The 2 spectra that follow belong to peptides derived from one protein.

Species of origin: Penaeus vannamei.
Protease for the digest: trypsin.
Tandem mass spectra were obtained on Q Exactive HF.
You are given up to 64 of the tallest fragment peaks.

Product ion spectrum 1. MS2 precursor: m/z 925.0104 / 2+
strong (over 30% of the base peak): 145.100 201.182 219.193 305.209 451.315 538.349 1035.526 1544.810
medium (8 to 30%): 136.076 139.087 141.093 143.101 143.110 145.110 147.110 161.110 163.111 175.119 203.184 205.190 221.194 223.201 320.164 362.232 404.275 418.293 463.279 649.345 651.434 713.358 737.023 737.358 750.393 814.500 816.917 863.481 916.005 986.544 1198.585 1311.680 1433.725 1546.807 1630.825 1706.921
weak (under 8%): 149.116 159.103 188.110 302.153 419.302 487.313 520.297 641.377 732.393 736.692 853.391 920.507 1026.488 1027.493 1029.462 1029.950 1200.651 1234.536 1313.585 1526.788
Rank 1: [iTRAQ8plex]-GTGETLGDYISK[iTRAQ8plex] (very high)
Peaks accounted for:
y1: 451.315
b8: 1035.526
y2: 538.349
b1: 362.232
b4: 649.345
y4: 814.500
imm Y: 136.076
b9: 1198.585
b5: 750.393
b6: 863.481
b2: 463.279
parent-18^2: 916.005
b10: 1311.680
y6: 986.544
y3: 651.434
b5-18: 732.393
b3: 520.297
b7: 920.507

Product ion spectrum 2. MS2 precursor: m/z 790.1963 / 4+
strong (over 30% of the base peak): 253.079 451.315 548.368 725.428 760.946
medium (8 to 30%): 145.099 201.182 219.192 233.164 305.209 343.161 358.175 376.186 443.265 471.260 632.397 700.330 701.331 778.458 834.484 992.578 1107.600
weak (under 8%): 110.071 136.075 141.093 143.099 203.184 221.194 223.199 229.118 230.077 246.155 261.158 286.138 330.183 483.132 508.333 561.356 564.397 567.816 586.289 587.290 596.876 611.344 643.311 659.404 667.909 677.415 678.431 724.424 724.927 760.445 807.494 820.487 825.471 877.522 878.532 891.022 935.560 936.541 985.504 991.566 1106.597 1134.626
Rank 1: [iTRAQ8plex]-K[iTRAQ8plex]VIGDAAADAFIENPTEENLK[iTRAQ8plex] (very high)
Peaks accounted for:
b10^2: 760.946
b9^2: 725.428
y1: 451.315
b11^2: 834.484
b7^2: 632.397
b5^2: 561.356
b8-17^2: 659.404
y7^2: 567.816
y7: 1134.626
y2: 564.397
int IGD: 286.138
y5: 936.541
b12^2: 891.022
b6^2: 596.876
y4: 807.494
b8^2: 667.909
b11-18^2: 825.471

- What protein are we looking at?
  Mannose-6-phosphate isomerase (C7M84_004860, A0A3R7SV40).

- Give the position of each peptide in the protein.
  GTGETLGDYISK (57-68), KVIGDAAADAFIENPTEENLK (160-180).

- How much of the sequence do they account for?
  The covered part amounts to 33 of 410 residues (8%).